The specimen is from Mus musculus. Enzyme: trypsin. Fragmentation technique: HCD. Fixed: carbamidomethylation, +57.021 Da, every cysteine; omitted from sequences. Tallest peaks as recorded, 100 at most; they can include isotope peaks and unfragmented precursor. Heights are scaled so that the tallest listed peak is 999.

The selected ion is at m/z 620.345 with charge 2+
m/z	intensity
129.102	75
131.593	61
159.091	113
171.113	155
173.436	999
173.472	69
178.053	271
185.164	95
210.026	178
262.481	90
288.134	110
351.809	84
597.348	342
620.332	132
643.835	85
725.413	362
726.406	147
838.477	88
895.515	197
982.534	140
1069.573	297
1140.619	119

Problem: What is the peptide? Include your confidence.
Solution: VASSGLQSVVHR
Certainty: very strong

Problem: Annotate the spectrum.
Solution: 171.113: b2+, 597.348: y5+, 725.413: y6+, 838.477: y7+, 895.515: y8+, 982.534: y9+, 1069.573: y10+, 1140.619: y11+

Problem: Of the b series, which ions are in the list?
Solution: b2.